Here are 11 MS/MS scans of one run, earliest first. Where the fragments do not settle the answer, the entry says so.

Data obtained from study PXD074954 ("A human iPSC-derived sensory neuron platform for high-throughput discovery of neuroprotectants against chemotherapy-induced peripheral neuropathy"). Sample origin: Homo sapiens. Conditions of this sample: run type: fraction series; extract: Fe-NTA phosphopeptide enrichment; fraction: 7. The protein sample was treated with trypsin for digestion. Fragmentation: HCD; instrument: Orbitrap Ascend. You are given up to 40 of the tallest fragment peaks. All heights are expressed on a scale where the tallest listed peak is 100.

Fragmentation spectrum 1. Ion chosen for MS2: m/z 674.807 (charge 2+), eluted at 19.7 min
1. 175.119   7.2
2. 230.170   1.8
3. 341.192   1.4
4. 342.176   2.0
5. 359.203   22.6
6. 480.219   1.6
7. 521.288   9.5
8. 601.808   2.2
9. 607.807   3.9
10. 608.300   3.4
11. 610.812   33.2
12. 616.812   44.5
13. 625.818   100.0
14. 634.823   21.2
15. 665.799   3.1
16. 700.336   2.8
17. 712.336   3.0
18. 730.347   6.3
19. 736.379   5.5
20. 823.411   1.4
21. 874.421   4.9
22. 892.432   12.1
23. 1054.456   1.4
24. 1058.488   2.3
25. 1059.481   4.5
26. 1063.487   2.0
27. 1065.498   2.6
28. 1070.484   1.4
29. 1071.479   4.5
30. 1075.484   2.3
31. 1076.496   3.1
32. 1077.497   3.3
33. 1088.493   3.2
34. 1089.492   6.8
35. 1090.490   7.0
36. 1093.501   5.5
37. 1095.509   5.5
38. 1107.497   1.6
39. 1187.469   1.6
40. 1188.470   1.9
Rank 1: (tmtpro)-TDTNSS(ph)PSR
Confidence: 0.99
Elemental formula: C44[13C]7H87N14[15N]2O24P; Theoretical neutral mass: 1347.5992 Da; Cleavages seen: 5 of 8; Stretches of unproven order: T1-D2, T3-N4, P7-S8
Identified fragments: 175.12 (y1), 341.19 (y3-H2O), 342.18 (y3-NH3), 359.20 (y3), 521.29 (b2), 625.82 (p-H3PO4^2+), 665.80 (p-H2O^2+), 730.35 (y7-H3PO4), 736.38 (b4), 823.41 (b5), 892.43 (b6-H3PO4)

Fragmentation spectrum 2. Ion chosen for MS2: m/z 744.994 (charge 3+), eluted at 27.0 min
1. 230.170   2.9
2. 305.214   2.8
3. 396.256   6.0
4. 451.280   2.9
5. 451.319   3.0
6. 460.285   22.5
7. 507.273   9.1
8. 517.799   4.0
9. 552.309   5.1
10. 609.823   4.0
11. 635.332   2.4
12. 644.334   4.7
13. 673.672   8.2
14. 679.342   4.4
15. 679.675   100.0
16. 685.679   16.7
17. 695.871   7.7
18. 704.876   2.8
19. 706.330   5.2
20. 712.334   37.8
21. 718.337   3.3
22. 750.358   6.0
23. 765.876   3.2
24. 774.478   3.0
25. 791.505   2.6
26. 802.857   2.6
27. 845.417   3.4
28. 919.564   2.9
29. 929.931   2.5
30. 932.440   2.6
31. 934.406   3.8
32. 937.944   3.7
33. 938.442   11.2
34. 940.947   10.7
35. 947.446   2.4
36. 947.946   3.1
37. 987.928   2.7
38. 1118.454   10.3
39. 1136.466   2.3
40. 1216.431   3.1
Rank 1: (tmtpro)-SDQDS(ph)DS(ph)DQPSRK(tmtpro)
Confidence: 0.99
Elemental formula: C71[13C]14H141N21[15N]4O40P2; Theoretical neutral mass: 2231.9594 Da; Cleavages seen: 7 of 12; Stretches of unproven order: S1-D2, S5-S7, P10-R12
Identified fragments: 305.21 (intact tag), 396.26 (y4^2+), 451.28 (y5-H2O^2+), 451.32 (y1), 460.29 (y5^2+), 507.27 (b2), 517.80 (y6^2+), 552.31 (y7-H3PO4^2+), 609.82 (y8-H3PO4^2+), 635.33 (b3), 712.33 (p-H3PO4^3+), 750.36 (b4), 774.48 (y4-NH3), 791.51 (y4), 919.56 (y5), 934.41 (b6-H3PO4), 1216.43 (b8-H3PO4)

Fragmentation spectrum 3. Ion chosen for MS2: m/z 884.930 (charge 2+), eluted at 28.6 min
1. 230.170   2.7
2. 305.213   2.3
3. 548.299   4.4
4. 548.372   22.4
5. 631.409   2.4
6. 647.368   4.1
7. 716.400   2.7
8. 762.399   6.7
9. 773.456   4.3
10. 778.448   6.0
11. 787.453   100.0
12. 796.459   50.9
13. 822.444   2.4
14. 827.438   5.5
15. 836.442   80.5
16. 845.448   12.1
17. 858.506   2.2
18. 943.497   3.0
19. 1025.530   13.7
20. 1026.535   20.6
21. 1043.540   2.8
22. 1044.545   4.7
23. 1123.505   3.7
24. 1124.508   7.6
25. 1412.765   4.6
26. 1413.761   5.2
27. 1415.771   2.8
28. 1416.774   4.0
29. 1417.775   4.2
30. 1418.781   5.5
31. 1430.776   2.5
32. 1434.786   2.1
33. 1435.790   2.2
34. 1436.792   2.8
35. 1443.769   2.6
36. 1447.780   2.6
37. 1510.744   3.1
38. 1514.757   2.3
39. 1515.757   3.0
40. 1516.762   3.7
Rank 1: (tmtpro)-GES(ph)RPET(ph)PK(tmtpro)
Confidence: 0.90
Elemental formula: C57[13C]14H121N15[15N]4O28P2; Theoretical neutral mass: 1767.8455 Da; Cleavages seen: 1 of 8; Stretches of unproven order: G1-T7, P8-K9
Identified fragments: 305.21 (intact tag), 548.37 (y2), 631.41 (y3-H3PO4), 716.40 (b4-H3PO4), 1123.51 (b7-H3PO4)

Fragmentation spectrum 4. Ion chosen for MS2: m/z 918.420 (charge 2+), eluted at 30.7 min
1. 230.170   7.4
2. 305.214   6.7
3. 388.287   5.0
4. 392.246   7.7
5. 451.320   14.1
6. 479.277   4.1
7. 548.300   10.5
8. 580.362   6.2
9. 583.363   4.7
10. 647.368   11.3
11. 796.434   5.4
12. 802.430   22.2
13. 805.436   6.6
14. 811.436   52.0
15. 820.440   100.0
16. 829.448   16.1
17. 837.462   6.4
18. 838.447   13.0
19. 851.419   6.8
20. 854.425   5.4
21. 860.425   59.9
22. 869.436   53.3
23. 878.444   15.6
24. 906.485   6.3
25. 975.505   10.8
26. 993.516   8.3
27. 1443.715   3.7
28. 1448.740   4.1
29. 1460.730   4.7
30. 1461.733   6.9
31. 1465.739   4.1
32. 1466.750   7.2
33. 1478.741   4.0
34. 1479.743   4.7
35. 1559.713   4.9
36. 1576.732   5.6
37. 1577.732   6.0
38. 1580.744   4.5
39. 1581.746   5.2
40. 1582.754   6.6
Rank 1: (tmtpro)-SSS(ph)VSS(ph)QEEK(tmtpro)
Confidence: 0.80
Lower-ranked matches: (tmtpro)-SSS(ph)VS(ph)SQEEK(tmtpro) (confidence 0.10)
Identified fragments (top candidate): 305.21 (intact tag), 392.25 (b1), 451.32 (y1), 479.28 (b2), 548.30 (b3-H3PO4), 580.36 (y2), 647.37 (b4-H3PO4), 820.44 (y4-NH3), 837.46 (y4), 869.44 (p-H3PO4^2+), 906.49 (y5-H3PO4), 993.52 (y6-H3PO4)

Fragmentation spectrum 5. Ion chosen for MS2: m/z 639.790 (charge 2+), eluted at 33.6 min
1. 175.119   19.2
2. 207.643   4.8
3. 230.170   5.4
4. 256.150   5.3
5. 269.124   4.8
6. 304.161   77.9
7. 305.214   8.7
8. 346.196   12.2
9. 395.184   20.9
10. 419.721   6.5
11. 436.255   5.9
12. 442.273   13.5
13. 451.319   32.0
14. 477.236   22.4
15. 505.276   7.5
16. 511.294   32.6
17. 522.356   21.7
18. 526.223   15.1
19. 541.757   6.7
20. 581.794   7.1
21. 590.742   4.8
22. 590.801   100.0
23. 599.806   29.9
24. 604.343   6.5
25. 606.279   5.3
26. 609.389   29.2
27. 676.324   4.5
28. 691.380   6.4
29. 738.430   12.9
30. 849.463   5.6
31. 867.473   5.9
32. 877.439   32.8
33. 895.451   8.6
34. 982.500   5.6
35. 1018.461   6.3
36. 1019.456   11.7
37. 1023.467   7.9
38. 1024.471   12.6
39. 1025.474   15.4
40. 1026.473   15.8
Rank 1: (tmtpro)-MS(ph)VSADER
Confidence: 0.98
Elemental formula: C42[13C]7H85N12[15N]2O21PS; Theoretical neutral mass: 1277.5648 Da; Cleavages seen: 4 of 7; Stretches of unproven order: V3-D6
Identified fragments: 175.12 (y1), 304.16 (y2), 305.21 (intact tag), 436.26 (b1), 505.28 (b2-H3PO4), 590.80 (p-H3PO4^2+), 604.34 (b3-H3PO4), 676.32 (y6), 691.38 (b4-H3PO4), 877.44 (b6-H3PO4)

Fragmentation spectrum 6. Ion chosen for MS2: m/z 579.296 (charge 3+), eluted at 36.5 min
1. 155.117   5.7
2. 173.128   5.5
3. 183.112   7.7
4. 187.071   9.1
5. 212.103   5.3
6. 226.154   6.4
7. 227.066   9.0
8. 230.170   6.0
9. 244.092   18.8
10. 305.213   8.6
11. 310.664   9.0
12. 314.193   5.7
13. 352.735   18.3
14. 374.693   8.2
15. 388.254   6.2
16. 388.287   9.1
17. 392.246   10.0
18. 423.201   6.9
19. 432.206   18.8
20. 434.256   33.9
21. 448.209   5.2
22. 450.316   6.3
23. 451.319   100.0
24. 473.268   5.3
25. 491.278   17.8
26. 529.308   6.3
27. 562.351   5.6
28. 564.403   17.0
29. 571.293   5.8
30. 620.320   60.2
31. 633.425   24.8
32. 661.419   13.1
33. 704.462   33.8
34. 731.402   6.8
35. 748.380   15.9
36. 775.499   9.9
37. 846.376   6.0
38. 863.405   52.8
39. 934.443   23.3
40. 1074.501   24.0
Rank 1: (tmtpro)-EGEQDAAS(ph)LK(tmtpro)
Confidence: 0.99
Elemental formula: C58[13C]14H121N14[15N]4O28P; Theoretical neutral mass: 1734.8686 Da; Cleavages seen: 9 of 9; Stretches of unproven order: none
Identified fragments: 187.07 (internal GE), 244.09 (internal QD), 305.21 (intact tag), 352.74 (y4-H3PO4^2+), 388.25 (y5-H3PO4^2+), 434.26 (b1), 451.32 (y1), 473.27 (b2-H2O), 491.28 (b2), 564.40 (y2), 620.32 (b3), 633.43 (y3-H3PO4), 704.46 (y4-H3PO4), 731.40 (y3), 748.38 (b4), 775.50 (y5-H3PO4), 846.38 (b5-NH3), 863.41 (b5), 934.44 (b6), 1074.50 (b8-H3PO4)

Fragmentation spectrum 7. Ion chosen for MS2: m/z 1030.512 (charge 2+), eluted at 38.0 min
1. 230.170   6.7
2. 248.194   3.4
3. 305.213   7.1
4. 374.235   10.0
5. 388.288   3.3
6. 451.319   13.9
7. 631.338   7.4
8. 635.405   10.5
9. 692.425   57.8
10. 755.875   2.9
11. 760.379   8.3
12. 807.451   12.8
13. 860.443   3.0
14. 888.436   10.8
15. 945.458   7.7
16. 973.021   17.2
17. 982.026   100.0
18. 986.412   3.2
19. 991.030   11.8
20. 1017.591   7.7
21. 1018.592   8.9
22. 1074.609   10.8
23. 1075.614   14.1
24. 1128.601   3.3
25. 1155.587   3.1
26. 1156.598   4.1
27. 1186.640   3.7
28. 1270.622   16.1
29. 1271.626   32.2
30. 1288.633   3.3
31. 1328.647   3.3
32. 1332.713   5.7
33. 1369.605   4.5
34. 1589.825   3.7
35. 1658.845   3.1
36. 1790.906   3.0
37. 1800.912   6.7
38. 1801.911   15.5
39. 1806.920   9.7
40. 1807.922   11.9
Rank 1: (tmtpro)-S(ph)GAEEQGPIDGPSK(tmtpro)
Confidence: 0.99
Elemental formula: C72[13C]14H141N18[15N]4O33P; Theoretical neutral mass: 2059.0120 Da; Cleavages seen: 6 of 13; Stretches of unproven order: S1-Q6, P8-I9, P12-S13
Identified fragments: 305.21 (intact tag), 451.32 (y1), 631.34 (b4-H3PO4), 635.41 (y3), 692.43 (y4), 760.38 (b5-H3PO4), 807.45 (y5), 888.44 (b6-H3PO4), 945.46 (b7-H3PO4), 986.41 (b6), 1017.59 (y7), 1018.59 (y7 M+1), 1074.61 (y8), 1075.61 (y8 M+1), 1155.59 (b9-H3PO4), 1156.60 (b9-H3PO4 M+1), 1270.62 (b10-H3PO4)

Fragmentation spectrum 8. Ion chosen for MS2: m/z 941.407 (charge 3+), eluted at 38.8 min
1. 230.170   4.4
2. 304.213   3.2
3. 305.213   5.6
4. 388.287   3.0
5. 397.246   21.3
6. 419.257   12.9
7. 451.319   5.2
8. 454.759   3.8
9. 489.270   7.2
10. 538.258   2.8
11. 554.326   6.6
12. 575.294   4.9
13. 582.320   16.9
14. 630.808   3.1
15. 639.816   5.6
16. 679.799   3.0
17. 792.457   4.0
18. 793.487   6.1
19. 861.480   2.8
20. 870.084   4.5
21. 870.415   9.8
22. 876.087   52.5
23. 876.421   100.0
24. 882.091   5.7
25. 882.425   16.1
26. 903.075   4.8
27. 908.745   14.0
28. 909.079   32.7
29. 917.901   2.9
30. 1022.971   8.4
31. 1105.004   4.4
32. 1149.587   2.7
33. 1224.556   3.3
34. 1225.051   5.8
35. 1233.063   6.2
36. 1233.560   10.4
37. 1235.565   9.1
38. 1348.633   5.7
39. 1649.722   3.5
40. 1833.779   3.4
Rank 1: (tmtpro)-NYPLS(ph)ENEDEGDS(ph)DGERK(tmtpro)
Confidence: 0.99
Elemental formula: C98[13C]14H176N26[15N]4O50P2; Theoretical neutral mass: 2821.1978 Da; Cleavages seen: 8 of 17; Stretches of unproven order: P3-L4, S5-D12, G15-E16
Identified fragments: 304.21 (y2^2+), 305.21 (intact tag), 397.25 (y4^2+), 419.26 (b1), 451.32 (y1), 454.76 (y5^2+), 489.27 (y6-H3PO4^2+), 538.26 (y6^2+), 554.33 (a2), 575.29 (y8-H3PO4^2+), 582.32 (b2), 639.82 (y9-H3PO4^2+), 679.80 (y9-H2O^2+), 792.46 (b4), 793.49 (y4), 861.48 (b5-H3PO4), 908.75 (p-H3PO4^3+), 909.08 (p-H3PO4^3+ M+1), 1149.59 (y8-H3PO4), 1348.63 (b9-H3PO4), 1649.72 (b12-H3PO4)

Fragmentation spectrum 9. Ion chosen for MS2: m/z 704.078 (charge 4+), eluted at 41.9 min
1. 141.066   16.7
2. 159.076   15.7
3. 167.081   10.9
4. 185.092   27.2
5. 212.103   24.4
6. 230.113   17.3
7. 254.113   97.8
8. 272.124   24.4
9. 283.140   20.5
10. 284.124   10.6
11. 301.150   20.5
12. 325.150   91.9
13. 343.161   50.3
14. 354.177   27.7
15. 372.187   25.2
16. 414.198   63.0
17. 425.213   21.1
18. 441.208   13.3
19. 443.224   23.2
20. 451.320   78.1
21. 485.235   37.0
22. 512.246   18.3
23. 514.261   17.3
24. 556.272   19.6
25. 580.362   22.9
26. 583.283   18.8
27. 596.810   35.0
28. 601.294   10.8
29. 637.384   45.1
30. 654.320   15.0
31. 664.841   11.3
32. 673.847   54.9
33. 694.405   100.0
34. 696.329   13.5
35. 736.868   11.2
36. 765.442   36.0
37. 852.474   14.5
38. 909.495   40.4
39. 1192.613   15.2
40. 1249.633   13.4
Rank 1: (ac)-AASAAAASAAAASAASGS(ph)PGPGEGSAGGEK(tmtpro)
Confidence: 0.70
Lower-ranked matches: (ac)-AASAAAAS(ph)AAAASAASGSPGPGEGSAGGEK(tmtpro) (confidence 0.10); (ac)-AASAAAASAAAAS(ph)AASGSPGPGEGSAGGEK(tmtpro) (confidence 0.10); (ac)-AASAAAASAAAASAAS(ph)GSPGPGEGSAGGEK(tmtpro) (confidence 0.05)
Identified fragments (top candidate): 141.07 (internal AS-H2O), 159.08 (internal AS), 167.08 (b2-H2O), 185.09 (b2), 212.10 (internal GPG), 230.11 (internal ASA), 254.11 (b3-H2O), 272.12 (b3), 284.12 (internal PGE), 301.15 (internal ASAA), 325.15 (b4-H2O), 343.16 (b4), 414.20 (b5), 451.32 (y1), 485.24 (b6), 556.27 (b7), 580.36 (y2), 596.81 (y10^2+), 637.38 (y3), 664.84 (y12-H2O^2+), 673.85 (y12^2+), 694.41 (y4), 696.33 (b9-H2O), 736.87 (y14-H3PO4^2+), 765.44 (y5), 852.47 (y6), 909.50 (y7), 1192.61 (y10), 1249.63 (y11)

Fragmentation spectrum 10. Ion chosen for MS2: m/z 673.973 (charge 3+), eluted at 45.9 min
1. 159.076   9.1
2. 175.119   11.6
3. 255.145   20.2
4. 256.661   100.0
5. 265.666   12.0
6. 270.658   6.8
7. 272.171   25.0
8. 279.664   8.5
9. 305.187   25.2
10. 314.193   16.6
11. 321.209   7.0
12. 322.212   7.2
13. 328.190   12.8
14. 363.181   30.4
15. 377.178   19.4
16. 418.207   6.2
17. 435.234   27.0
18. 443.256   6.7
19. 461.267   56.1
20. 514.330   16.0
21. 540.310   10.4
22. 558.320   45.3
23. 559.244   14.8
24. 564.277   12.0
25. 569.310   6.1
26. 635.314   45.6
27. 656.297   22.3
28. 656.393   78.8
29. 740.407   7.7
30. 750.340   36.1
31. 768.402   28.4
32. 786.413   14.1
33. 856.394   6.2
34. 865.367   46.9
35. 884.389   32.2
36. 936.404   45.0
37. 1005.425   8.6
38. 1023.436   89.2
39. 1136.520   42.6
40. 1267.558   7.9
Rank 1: (tmtpro)-SS(ph)PPMLSADDAEYPR
Confidence: 0.70
Lower-ranked matches: (tmtpro)-S(ph)SPPMLSADDAEYPR (confidence 0.30)
Identified fragments (top candidate): 159.08 (internal SA), 175.12 (y1), 255.15 (y2-NH3), 272.17 (y2), 418.21 (y3-NH3), 435.23 (y3), 461.27 (b2-H3PO4), 558.32 (b3-H3PO4), 559.24 (b2), 564.28 (y4), 635.31 (y5), 656.30 (b3), 750.34 (y6), 786.41 (b5-H3PO4), 856.39 (a5), 865.37 (y7), 884.39 (b5), 936.40 (y8), 1005.43 (y9-H2O), 1023.44 (y9), 1136.52 (y10), 1267.56 (y11)

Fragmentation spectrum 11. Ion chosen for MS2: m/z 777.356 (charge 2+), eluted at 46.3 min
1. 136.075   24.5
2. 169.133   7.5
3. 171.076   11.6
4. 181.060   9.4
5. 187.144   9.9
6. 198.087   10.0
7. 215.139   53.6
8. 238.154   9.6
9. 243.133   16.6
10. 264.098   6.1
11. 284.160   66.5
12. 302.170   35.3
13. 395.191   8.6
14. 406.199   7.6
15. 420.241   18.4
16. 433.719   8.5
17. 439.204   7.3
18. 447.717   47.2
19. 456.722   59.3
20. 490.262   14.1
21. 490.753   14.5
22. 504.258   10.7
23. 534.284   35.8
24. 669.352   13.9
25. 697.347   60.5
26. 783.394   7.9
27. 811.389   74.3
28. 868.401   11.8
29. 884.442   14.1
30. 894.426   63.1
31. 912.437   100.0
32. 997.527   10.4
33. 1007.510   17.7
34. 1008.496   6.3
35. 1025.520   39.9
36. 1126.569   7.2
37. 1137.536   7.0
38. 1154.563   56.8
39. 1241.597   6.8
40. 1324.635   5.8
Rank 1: (tmtpro)-DNYNTLEST(ph)L
Confidence: 0.98
Elemental formula: C57[13C]7H102N13[15N]2O27P; Theoretical neutral mass: 1552.6983 Da; Cleavages seen: 8 of 9; Stretches of unproven order: T9-L10
Identified fragments: 136.08 (immonium Y), 215.14 (y2-H3PO4), 243.13 (internal LE), 302.17 (y3-H3PO4), 420.24 (b1), 534.28 (b2), 669.35 (a3), 697.35 (b3), 783.39 (a4), 811.39 (b4), 884.44 (a5), 894.43 (b5-H2O), 912.44 (b5), 997.53 (a6), 1007.51 (b6-H2O), 1008.50 (b6-NH3), 1025.52 (b6), 1126.57 (a7), 1137.54 (b7-NH3), 1154.56 (b7), 1241.60 (b8), 1324.64 (b9-H3PO4)